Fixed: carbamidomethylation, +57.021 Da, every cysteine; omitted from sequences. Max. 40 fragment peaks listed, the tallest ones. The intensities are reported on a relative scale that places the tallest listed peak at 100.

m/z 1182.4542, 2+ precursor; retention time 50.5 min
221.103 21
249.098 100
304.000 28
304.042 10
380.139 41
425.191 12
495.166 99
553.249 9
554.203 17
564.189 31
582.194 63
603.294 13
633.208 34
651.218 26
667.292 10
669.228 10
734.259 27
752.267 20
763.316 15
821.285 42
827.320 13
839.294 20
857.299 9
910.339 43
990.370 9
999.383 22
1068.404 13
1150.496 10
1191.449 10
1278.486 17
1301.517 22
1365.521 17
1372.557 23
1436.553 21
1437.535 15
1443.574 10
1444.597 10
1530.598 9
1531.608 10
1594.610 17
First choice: [Gln->pyro-Glu]-QHMDSSTSAASSSNYCNQMM[Oxidation]K (0.50); else [Gln->pyro-Glu]-QHMDSSTSAASSSNYCNQM[Oxidation]MK (0.50)
Positional isomers that this scan does not fully resolve.
Protein match: Ribonuclease pancreatic (RNASE1, P61823)
Residues: 37-57
Organism: Bos taurus
Neutral mass: 2362.894 Da
Peak assignments under the best match: a2+ (221.103) | b2+ (249.098) | b3+ (380.139) | y3+ (425.191) | b4+ (495.166) | y4+ (553.249) | a5+ (554.203) | b5-H2O+ (564.189) | b5+ (582.194) | y5-CH4SO+ (603.294) | b6-H2O+ (651.218) | y5+ (667.292) | b6+ (669.228) | b7-H2O+ (752.267) | y6-CH4SO+ (763.316) | y6+ (827.320) | b8-H2O+ (839.294) | b8+ (857.299) | b9-H2O+ (910.339) | y7+ (990.370) | b10+ (999.383) | b11-H2O+ (1068.404) | y9+ (1191.449) | y10+ (1278.486) | y11-CH4SO+ (1301.517) | y11+ (1365.521) | y12-CH4SO+ (1372.557) | y12+ (1436.553) | y14+ (1594.610)

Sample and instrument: Taxonomy: Helicobacter cinaedi CCUG 18818 = ATCC BAA-847. Experimental condition: strain: ATCC BAA-847. Cleavage enzyme: trypsin. The experiment used Q Exactive HF as its mass spectrometer.